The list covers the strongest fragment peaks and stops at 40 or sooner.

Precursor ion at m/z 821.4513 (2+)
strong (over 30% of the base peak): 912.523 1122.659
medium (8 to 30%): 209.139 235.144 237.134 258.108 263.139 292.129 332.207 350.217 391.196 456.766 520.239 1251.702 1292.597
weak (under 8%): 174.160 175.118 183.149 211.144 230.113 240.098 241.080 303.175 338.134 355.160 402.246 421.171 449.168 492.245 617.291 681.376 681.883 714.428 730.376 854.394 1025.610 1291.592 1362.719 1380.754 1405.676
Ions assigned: y1 +R 175.118, y2 +Q 303.175, y3 +V 402.246, y6 +AQL 714.428, y8 +PT 912.523, y8²⁺ 456.766, y9 +I 1025.610, y10 +P 1122.659, y11 +E 1251.702, b2 +VY 263.139, b3 +Q 391.196, b4 +E 520.239, b5 +P 617.291, b6 +I 730.376, y12-H2O²⁺ 681.376, a2 235.144, a4 492.245, int. PI-CO 183.149, int. PI 211.144, int. QE-CO 230.113, int. QE-H2O 240.098, int. QE 258.108, int. YQ 292.129, int. QEP 355.160, int. YQE 421.171, y12-H2O²⁺+i 681.883
Peptide call: VYQEPIPTAQLVQR - 99%
Modified residues: none
Molecular formula: C74H120N20O22
Error: -0.3 ppm
Backbone bonds with an ion: 9 of 13

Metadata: The sample was obtained from Cricetulus griseus. The sample: strain: CHO-K1 (monoclonal antibody producing); material: cells; medium: SFM-II; treatment: 37 °C (no shift). Digestion was done with trypsin. Data were collected with HCD fragmentation on Orbitrap Eclipse.